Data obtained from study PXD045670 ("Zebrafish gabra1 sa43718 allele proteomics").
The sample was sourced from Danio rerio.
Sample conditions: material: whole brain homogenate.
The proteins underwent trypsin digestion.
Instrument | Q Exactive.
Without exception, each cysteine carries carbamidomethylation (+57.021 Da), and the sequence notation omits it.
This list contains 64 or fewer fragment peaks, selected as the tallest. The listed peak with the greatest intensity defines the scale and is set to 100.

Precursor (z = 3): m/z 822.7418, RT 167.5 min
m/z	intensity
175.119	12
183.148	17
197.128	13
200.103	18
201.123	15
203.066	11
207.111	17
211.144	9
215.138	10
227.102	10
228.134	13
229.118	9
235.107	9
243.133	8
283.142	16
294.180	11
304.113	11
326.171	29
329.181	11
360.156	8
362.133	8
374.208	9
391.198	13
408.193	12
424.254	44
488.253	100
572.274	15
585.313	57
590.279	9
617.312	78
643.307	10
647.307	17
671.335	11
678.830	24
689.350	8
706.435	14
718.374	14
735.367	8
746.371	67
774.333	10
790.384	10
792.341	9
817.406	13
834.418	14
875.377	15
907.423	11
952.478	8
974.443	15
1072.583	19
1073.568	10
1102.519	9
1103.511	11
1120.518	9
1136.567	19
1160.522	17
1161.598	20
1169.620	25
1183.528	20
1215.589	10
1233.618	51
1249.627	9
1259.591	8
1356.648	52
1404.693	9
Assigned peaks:
y3	391.198
y4	488.253
y8	952.478
y10	1136.567
y11^2+	617.312
b2	203.066
b3	304.113
b7	792.341
b10	1120.518
y4-CH4SO	424.254
y11-CH4SO	1169.620
y11-CH4SO^2+	585.313
b7-H2O	774.333
b8-H2O	875.377
b9-H2O	974.443
b11-H2O	1215.589
int VPP	294.180
int PID	326.171
int TVQ	329.181
int PIDYT	590.279
int PPSTTY	647.307
int PIDYTV	689.350
Best match: SDTPIDYTVQIPPSTTYVPPM(ox)K
Estimated confidence: 90%
Precursor error: -0.0 ppm; Explained intensity: 44%; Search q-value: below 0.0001; Measured neutral mass: 2465.204 Da